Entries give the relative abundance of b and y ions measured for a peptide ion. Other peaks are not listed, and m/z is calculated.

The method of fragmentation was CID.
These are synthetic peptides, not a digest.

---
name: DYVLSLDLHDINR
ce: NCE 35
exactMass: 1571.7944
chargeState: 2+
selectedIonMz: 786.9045
mzs: [279.098, 289.162, 378.166, 384.212, 402.246, 441.725, 491.250, 498.267, 517.273, 528.772, 541.783, 578.282, 598.325, 647.859, 654.332, 691.366, 729.391, 767.416, 806.393, 882.443, 919.477, 995.527, 1056.536, 1082.559, 1171.563, 1195.643, 1284.647, 1294.711, 1398.690]
intensities: [260, 50, 340, 10, 210, 20, 110, 40, 410, 20, 210, 100, 509, 380, 599, 60, 340, 569, 80, 839, 70, 460, 250, 999, 190, 470, 120, 50, 60]
annotation: ["b2", "y2", "b3", "y6(2+)", "y3", "y7(2+)", "b4", "y8(2+)", "y4", "b9(2+)", "y9(2+)", "b5", "y10(2+)", "y11(2+)", "y5", "b6", "y12(2+)", "y6", "b7", "y7", "b8", "y8", "b9", "y9", "b10", "y10", "b11", "y11", "b12"]

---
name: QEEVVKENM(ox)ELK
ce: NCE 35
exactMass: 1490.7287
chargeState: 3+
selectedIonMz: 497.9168
mzs: [260.197, 454.231, 486.219, 503.766, 553.300, 616.777, 617.821, 650.318, 673.319, 682.342, 779.360]
intensities: [571, 999, 476, 285, 380, 143, 761, 143, 95, 48, 190]
annotation: ["y2", "y7(2+)", "b4", "y8(2+)", "y9(2+)", "b10(2+)", "y10(2+)", "y5", "b11(2+)", "y11(2+)", "y6"]

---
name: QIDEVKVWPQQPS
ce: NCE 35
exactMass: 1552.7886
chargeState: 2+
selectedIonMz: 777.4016
mzs: [331.161, 357.177, 459.220, 486.219, 534.795, 556.273, 585.288, 612.325, 676.354, 713.383, 724.880, 742.352, 812.451, 841.420, 969.515, 998.531, 1068.584, 1095.583, 1197.626, 1223.642, 1312.653, 1351.700]
intensities: [40, 10, 20, 30, 10, 999, 100, 30, 270, 50, 110, 360, 240, 60, 160, 919, 50, 20, 20, 70, 90, 320]
annotation: ["y3", "b3", "y4", "b4", "y9(2+)", "y5", "b5", "b10(2+)", "b11(2+)", "b6", "b12(2+)", "y6", "b7", "y7", "y8", "b8", "y9", "b9", "y10", "b10", "y11", "b11"]

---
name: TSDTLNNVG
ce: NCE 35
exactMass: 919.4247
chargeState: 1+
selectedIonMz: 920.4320
mzs: [403.194, 516.278, 518.246, 617.325, 632.289, 732.352, 746.332, 845.400]
intensities: [20, 10, 30, 20, 50, 20, 100, 999]
annotation: ["y4", "y5", "b5", "y6", "b6", "y7", "b7", "b8"]

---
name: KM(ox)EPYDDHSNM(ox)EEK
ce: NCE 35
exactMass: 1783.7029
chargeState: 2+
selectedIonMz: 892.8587
mzs: [276.138, 405.198, 666.276, 690.772, 753.308, 755.294, 780.323, 819.806, 828.811, 1005.394, 1032.409, 1119.441, 1120.421, 1380.537, 1509.562]
intensities: [40, 160, 80, 120, 160, 200, 839, 480, 999, 679, 80, 80, 80, 400, 120]
annotation: ["b2", "y3", "y5", "y11(2+)", "y6", "y12(2+)", "b6", "b13(2+)", "y13(2+)", "y8", "b8", "b9", "y9", "y11", "b12"]

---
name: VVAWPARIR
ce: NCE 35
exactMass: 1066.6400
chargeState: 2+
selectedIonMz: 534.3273
mzs: [175.119, 199.144, 258.174, 270.181, 288.203, 306.701, 390.729, 399.740, 435.259, 444.304, 447.271, 456.261, 484.793, 515.341, 553.313, 612.394, 624.350, 780.452, 798.473, 869.510, 893.536, 968.579]
intensities: [190, 230, 100, 190, 80, 240, 50, 480, 509, 100, 50, 230, 440, 659, 190, 999, 140, 140, 140, 260, 190, 10]
annotation: ["y1", "b2", "y4(2+)", "b3", "y2", "y5(2+)", "b7(2+)", "y6(2+)", "y7(2+)", "y3", "b8(2+)", "b4", "y8(2+)", "y4", "b5", "y5", "b6", "b7", "y6", "y7", "b8", "y8"]

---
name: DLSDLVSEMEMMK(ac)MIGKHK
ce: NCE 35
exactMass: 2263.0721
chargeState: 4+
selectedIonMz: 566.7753
mzs: [229.118, 284.172, 316.150, 357.210, 425.552, 431.177, 442.263, 469.288, 507.783, 512.246, 541.257, 544.261, 573.303, 574.280, 611.975, 637.825, 643.330, 650.317, 679.328, 703.345, 706.663, 713.413, 717.022, 767.866, 776.341, 811.382, 841.861, 859.404, 860.916, 917.458]
intensities: [90, 10, 40, 20, 10, 30, 10, 40, 50, 30, 310, 140, 40, 20, 50, 170, 80, 80, 999, 170, 10, 10, 10, 100, 20, 559, 30, 40, 80, 70]
annotation: ["b2", "y2", "b3", "y6(2+)", "y10(3+)", "b4", "y7(2+)", "y4", "y8(2+)", "y12(3+)", "y13(3+)", "b5", "y9(2+)", "y14(3+)", "y15(3+)", "y10(2+)", "b6", "y16(3+)", "y17(3+)", "y11(2+)", "b18(3+)", "y6", "y18(3+)", "y12(2+)", "b13(2+)", "y13(2+)", "b14(2+)", "b8", "y14(2+)", "y15(2+)"]

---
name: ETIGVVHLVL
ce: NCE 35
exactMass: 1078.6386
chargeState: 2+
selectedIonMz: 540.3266
mzs: [231.098, 340.229, 344.254, 368.739, 401.203, 425.281, 474.779, 475.805, 481.313, 500.271, 580.382, 599.340, 679.450, 736.399, 849.483, 948.551]
intensities: [91, 20, 71, 40, 20, 323, 999, 20, 161, 222, 616, 50, 81, 313, 262, 383]
annotation: ["b2", "y6(2+)", "y3", "y7(2+)", "b4", "y8(2+)", "b9(2+)", "y9(2+)", "y4", "b5", "y5", "b6", "y6", "b7", "b8", "b9"]

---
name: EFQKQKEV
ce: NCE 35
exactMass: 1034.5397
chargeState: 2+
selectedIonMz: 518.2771
mzs: [247.129, 375.224, 380.222, 395.216, 405.177, 453.756, 459.738, 503.282, 533.272, 631.377, 661.330, 759.436, 789.425]
intensities: [30, 80, 40, 10, 20, 999, 440, 80, 20, 100, 40, 80, 120]
annotation: ["y2", "y3", "y6(2+)", "b6(2+)", "b3", "y7(2+)", "b7(2+)", "y4", "b4", "y5", "b5", "y6", "b6"]

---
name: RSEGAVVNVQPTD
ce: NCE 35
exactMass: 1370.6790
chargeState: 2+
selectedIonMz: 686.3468
mzs: [235.092, 332.145, 456.749, 460.204, 501.242, 520.778, 559.272, 569.304, 600.310, 619.828, 673.315, 699.378, 772.384, 813.421, 871.452, 912.490, 1040.548]
intensities: [30, 470, 20, 120, 30, 20, 20, 30, 90, 100, 100, 170, 60, 50, 20, 300, 999]
annotation: ["y2", "y3", "b9(2+)", "y4", "b5", "b10(2+)", "y5", "b11(2+)", "b6", "b12(2+)", "y6", "b7", "y7", "b8", "y8", "b9", "b10"]

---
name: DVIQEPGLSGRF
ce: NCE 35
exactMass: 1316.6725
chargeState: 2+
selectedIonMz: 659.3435
mzs: [215.103, 322.187, 328.187, 367.203, 379.209, 431.725, 456.245, 466.241, 495.754, 552.296, 576.804, 579.325, 585.288, 601.830, 636.346, 682.341, 733.399, 739.362, 852.446, 862.442, 939.478, 990.500, 1103.584, 1152.601]
intensities: [70, 20, 130, 20, 90, 20, 80, 190, 160, 430, 759, 50, 609, 40, 250, 20, 999, 20, 140, 360, 60, 250, 20, 30]
annotation: ["b2", "y2", "b3", "y7(2+)", "y3", "y8(2+)", "b4", "y4", "y9(2+)", "y10(2+)", "b11(2+)", "y5", "b5", "y11(2+)", "y6", "b6", "y7", "b7", "b8", "y8", "b9", "y9", "y10", "b11"]

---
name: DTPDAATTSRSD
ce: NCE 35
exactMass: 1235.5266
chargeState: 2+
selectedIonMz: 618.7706
mzs: [217.082, 221.077, 377.178, 464.210, 500.199, 508.736, 510.733, 552.252, 561.257, 565.258, 571.236, 666.305, 672.284, 737.342, 773.331, 808.380, 860.363, 1016.464, 1020.459]
intensities: [10, 30, 30, 70, 60, 40, 999, 110, 10, 60, 60, 130, 30, 90, 30, 20, 10, 110, 70]
annotation: ["b2", "y2", "y3", "y4", "b5", "b10(2+)", "y10(2+)", "b11(2+)", "y11(2+)", "y5", "b6", "y6", "b7", "y7", "b8", "y8", "b9", "b10", "y10"]

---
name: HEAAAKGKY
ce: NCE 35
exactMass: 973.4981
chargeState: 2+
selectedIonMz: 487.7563
mzs: [182.081, 267.109, 310.176, 338.146, 367.198, 397.219, 409.183, 419.227, 480.220, 495.293, 566.330, 608.315, 637.367, 665.337, 708.404, 837.446]
intensities: [10, 320, 30, 40, 70, 999, 60, 20, 80, 20, 50, 100, 90, 40, 410, 140]
annotation: ["y1", "b2", "y2", "b3", "y3", "b8(2+)", "b4", "y8(2+)", "b5", "y4", "y5", "b6", "y6", "b7", "y7", "y8"]

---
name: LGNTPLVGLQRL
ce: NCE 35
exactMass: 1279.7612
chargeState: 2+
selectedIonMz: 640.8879
mzs: [285.156, 288.203, 386.203, 416.262, 448.290, 483.256, 498.814, 529.346, 555.835, 575.341, 584.346, 586.367, 596.340, 685.436, 695.409, 752.430, 798.520, 865.514, 895.572, 993.573, 996.620, 1110.663]
intensities: [40, 40, 170, 100, 130, 10, 100, 100, 430, 170, 70, 689, 100, 180, 140, 50, 30, 40, 999, 30, 60, 90]
annotation: ["b3", "y2", "b4", "y3", "y8(2+)", "b5", "y9(2+)", "y4", "y10(2+)", "b11(2+)", "y11(2+)", "y5", "b6", "y6", "b7", "b8", "y7", "b9", "y8", "b10", "y9", "y10"]